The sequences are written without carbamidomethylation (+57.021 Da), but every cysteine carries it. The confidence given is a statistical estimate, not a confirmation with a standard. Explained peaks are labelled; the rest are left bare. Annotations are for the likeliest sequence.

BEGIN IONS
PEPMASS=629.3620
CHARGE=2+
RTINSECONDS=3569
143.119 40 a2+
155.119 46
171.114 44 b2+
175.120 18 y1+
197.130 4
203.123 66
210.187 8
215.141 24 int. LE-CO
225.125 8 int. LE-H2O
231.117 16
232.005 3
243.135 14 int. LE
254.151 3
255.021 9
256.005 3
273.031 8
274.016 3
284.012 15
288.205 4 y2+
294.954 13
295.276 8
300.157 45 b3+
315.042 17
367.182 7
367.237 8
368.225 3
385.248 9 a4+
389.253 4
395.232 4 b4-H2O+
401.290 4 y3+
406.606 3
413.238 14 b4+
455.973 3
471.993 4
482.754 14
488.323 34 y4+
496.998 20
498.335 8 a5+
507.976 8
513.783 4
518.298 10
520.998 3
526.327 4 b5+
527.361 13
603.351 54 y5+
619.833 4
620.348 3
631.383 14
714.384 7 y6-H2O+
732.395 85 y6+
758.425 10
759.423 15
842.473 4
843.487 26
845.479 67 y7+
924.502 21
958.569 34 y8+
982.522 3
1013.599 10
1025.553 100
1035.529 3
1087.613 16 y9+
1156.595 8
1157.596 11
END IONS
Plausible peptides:
1) GLELLEN[Deamidated]SLLR (99%)
Source protein: Glomulin (GLMN, Q92990)
Species: Homo sapiens
Residues the ladder does not order: G1-L2

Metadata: The sample was sourced from Homo sapiens. The digestion used trypsin. The peptide ions were fragmented by HCD.